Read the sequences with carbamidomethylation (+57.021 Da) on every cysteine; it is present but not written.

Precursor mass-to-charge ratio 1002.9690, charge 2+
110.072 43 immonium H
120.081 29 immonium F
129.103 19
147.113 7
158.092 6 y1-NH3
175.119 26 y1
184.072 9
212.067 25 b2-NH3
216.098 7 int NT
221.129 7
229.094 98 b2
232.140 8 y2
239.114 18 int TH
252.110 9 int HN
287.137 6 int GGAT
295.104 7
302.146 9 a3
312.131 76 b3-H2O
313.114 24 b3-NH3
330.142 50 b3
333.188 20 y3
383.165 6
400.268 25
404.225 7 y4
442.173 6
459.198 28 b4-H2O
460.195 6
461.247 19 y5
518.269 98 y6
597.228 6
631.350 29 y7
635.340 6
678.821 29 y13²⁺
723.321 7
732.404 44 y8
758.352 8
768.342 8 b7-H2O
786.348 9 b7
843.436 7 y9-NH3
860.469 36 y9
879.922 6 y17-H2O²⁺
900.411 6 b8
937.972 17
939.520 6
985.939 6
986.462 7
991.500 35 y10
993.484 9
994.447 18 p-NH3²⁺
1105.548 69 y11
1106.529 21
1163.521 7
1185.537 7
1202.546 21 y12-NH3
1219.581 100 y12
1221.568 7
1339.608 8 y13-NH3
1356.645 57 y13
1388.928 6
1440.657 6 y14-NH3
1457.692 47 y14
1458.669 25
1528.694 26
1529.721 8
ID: NNTFATHNNMQTLGGATGR
Conf.: 99%
Runners-up: none
Modifications: none
Elemental formula: C81H129N29O29S
Mass error: +0.1 ppm
Share of listed intensity explained: 81%
Backbone bonds with an ion: 16 of 18
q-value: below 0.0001
Taxon: Neurospora crassa
Neutral mass: 2003.923 Da
Stretches of unproven order: F4-A5

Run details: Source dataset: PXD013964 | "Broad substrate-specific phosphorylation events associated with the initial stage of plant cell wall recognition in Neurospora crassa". The specimen is from Neurospora crassa. Sample conditions: strain: FGSC 2489; genotype: wild type; medium: Vogel's salts, pre-grown on 2% sucrose; treatment: cellobiose; dose: 0.5%; time: 2 minute. Protease for the digest: trypsin. The mass spectrometer was Q Exactive.